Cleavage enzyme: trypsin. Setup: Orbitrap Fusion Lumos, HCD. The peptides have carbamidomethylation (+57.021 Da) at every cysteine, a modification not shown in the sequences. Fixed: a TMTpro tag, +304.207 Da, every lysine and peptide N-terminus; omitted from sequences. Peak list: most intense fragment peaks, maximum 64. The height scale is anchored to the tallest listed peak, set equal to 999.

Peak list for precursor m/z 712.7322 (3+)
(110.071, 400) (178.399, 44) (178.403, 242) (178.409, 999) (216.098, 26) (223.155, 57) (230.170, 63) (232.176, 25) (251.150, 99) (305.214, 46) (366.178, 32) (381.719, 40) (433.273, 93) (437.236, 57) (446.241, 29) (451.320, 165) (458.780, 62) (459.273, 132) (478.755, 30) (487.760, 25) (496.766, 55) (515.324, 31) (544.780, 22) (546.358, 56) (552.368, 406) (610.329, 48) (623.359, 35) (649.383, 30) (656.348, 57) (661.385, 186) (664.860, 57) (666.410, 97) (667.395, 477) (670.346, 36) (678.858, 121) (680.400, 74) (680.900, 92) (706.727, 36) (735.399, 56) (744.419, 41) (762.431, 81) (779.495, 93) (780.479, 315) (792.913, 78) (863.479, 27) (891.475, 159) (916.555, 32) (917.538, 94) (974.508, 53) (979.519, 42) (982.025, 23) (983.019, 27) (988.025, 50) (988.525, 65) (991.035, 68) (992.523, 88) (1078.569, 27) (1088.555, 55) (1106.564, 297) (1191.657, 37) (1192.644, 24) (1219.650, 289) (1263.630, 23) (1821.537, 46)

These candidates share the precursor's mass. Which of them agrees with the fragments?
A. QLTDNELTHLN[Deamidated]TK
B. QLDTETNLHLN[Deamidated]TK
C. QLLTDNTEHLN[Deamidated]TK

Option B: QLDTETNLHLN[Deamidated]TK. Tally of matched b and y ions: 13 for A, 18 for B and 12 for C.

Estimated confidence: 99%
What each peak is: 667.395: y3; 552.368: y2; 110.071: immonium H; 780.479: y4; 1106.564: b7; 1219.650: b8; 661.385: b3; 451.320: y1; 891.475: b5; 459.273: y5(2+); 678.858: b9(2+); 251.150: internal-LH; 917.538: y5; 433.273: b1; 992.523: b6; 762.431: b4; 792.913: b11(2+); 223.155: internal-LH-28; 546.358: b2; 735.399: b10(2+); 1088.555: b7-18; 974.508: b6-18; 305.214: intact tag; 744.419: b4-18; 1191.657: a8; 706.727: prec-18(3+); 670.346: b9-17(2+); 623.359: y8(2+); 366.178: internal-HLN[Deamidated]; 649.383: y3-18; 863.479: a5; 1078.569: a7; 216.098: internal-TN